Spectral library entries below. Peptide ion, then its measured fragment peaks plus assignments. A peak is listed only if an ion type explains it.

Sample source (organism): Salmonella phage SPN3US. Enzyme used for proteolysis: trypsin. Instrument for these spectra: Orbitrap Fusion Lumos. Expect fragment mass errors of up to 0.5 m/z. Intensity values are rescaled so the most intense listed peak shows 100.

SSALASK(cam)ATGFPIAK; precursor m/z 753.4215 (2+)
-----
1) 120.1 -- 19 <Imm-F>
2) 129.1 -- 33 <y1-H2O>
3) 147.1 -- 42 <y1 or a2>
4) 157.1 -- 22 <b2-H2O>
5) 175.2 -- 31 <b2>
6) 200.2 -- 13 <y2-H2O>
7) 218.2 -- 75 <y2>
8) 228.1 -- 90 <b3-H2O>
9) 246.2 -- 60 <b3>
10) 314.3 -- 13 <y3-NH3>
11) 331.3 -- 26 <y3>
12) 341.2 -- 13 <b4-H2O>
13) 359.2 -- 31 <b4>
14) 402.2 -- 9 <a5>
15) 410.2 -- 8 <y4-H2O>
16) 412.3 -- 14 <b5-H2O>
17) 428.3 -- 100 <y4>
18) 429.3 -- 9 <y4+i>
19) 430.3 -- 18 <b5>
20) 495.4 -- 10 <y9²⁺>
21) 517.4 -- 10 <b6>
22) 538.8 -- 21 <y10²⁺>
23) 574.3 -- 20 <y11²⁺>
24) 631.0 -- 17 <y12²⁺>
25) 632.4 -- 31 <y6>
26) 666.4 -- 17 <y13²⁺>
27) 685.3 -- 9 <b7-NH3>
28) 702.4 -- 8 <b7>
29) 733.5 -- 36 <y7>
30) 744.4 -- 19 <precursor-H2O²⁺>
31) 773.5 -- 14 <b8>
32) 804.5 -- 56 <y8>
33) 805.5 -- 12 <y8+i>
34) 874.5 -- 9 <b9>
35) 931.6 -- 16 <b10>
36) 989.6 -- 28 <y9>
37) 1061.5 -- 9 <b11-NH3>
38) 1076.6 -- 47 <y10>
39) 1077.6 -- 9 <y10+i>
40) 1078.6 -- 31 <b11>
41) 1147.6 -- 41 <y11>
42) 1148.6 -- 9 <y11+i>
-----
Probability: 90%